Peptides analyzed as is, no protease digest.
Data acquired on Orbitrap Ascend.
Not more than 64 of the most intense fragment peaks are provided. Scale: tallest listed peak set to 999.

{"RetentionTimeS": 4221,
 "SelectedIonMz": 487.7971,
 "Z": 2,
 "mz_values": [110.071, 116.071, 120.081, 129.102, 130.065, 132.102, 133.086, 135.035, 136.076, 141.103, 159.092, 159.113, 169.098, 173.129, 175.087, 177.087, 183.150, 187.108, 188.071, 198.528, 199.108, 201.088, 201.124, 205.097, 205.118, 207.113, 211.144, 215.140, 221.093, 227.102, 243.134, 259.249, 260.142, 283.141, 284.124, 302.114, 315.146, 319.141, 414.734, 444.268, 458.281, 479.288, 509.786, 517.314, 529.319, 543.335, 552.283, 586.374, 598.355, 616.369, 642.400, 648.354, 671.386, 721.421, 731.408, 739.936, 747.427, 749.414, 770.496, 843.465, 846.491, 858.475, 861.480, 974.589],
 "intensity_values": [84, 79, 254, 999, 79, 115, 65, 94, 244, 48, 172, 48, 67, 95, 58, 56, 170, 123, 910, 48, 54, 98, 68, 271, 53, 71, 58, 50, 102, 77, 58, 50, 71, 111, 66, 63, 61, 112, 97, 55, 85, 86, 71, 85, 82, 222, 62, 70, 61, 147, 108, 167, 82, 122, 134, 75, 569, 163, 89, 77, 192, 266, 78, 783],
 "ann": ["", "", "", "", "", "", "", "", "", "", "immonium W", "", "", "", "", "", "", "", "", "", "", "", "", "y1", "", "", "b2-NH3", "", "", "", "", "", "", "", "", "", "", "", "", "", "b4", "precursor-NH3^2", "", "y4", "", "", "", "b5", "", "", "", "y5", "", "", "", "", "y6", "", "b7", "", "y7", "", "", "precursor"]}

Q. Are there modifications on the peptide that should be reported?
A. No.

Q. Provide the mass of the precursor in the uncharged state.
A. It is 973.580 Da, since (m/z − 1.00728) × 2 gives that value.

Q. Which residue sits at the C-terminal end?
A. The residue is tryptophan (W).

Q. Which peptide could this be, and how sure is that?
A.
1. KVVMKALW (99%)